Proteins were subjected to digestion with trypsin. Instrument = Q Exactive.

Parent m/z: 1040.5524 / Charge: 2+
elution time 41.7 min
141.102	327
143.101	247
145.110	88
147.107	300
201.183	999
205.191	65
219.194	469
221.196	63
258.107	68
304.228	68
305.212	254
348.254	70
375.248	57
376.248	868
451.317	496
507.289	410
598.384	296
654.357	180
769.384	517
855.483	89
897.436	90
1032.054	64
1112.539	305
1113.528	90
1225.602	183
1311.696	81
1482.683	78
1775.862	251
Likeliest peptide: [iTRAQ8plex]-AMFDQSQIQEFK[iTRAQ8plex]
Match confidence: firm, 99%
Mods: an iTRAQ 8-plex tag on the N-terminus and an iTRAQ 8-plex tag on K12
Explained intensity: 55%
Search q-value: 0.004
Neutral mass: 2079.090 Da
Peptide ends: one end was not made by the enzyme
Stretches of unproven order: S6-Q7, Q9-E10
Peak labels: 376.248 (b1), 769.384 (b4), 451.317 (y1), 507.289 (b2), 1112.539 (b7), 598.384 (y2), 305.212 (tag ion), 1225.602 (b8), 654.357 (b3), 897.436 (b5), 855.483 (y4), 1311.696 (y8), 348.254 (a1), 258.107 (int QE)